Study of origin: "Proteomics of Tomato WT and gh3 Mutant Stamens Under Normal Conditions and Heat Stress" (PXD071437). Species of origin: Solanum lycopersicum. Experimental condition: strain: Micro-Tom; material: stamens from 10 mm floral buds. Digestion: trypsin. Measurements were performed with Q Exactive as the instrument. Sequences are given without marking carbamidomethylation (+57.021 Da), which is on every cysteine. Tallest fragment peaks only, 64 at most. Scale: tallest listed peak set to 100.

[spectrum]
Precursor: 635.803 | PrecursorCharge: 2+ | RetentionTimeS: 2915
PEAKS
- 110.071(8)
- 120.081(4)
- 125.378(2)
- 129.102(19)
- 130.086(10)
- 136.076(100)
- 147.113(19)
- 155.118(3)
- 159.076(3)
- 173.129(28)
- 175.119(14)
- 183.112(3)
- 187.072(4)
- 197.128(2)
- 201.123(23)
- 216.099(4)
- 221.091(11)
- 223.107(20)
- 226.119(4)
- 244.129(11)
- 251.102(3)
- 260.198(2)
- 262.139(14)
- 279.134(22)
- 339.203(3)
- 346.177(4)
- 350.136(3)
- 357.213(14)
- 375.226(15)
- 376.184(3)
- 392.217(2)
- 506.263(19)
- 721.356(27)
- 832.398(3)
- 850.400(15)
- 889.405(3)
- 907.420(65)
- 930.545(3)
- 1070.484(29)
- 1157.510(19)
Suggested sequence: LSYGESQMLDK
P(correct): 99%
Modified residues: none; Calculated monoisotopic mass: 1269.5911 Da; Cleavages seen: 9 of 10; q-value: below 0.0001; Protein: V-type proton ATPase subunit (LOC101264386, A0A3Q7IM60); Taxon: Solanum lycopersicum; Precursor neutral mass: 1269.591 Da; Residues whose order the peaks leave open: S6-Q7
Interpreted peaks: 136.076 -> Imm-Y, 907.420 -> y8, 1070.484 -> y9, 173.129 -> a2, 721.356 -> y6, 201.123 -> b2, 223.107 -> internal SY-CO, 129.102 -> y1-H2O, 147.113 -> y1, 1157.510 -> y10, 506.263 -> y4, 375.226 -> y3, 850.400 -> y7, 262.139 -> y2, 357.213 -> y3-H2O, 221.091 -> internal YG, 244.129 -> y2-H2O, 130.086 -> y1-NH3, 187.072 -> internal GE, 346.177 -> b3-H2O, 216.099 -> internal SQ, 350.136 -> internal YGE, 251.102 -> internal SY, 183.112 -> b2-H2O, 889.405 -> y8-H2O, 832.398 -> y7-H2O, 159.076 -> internal GE-CO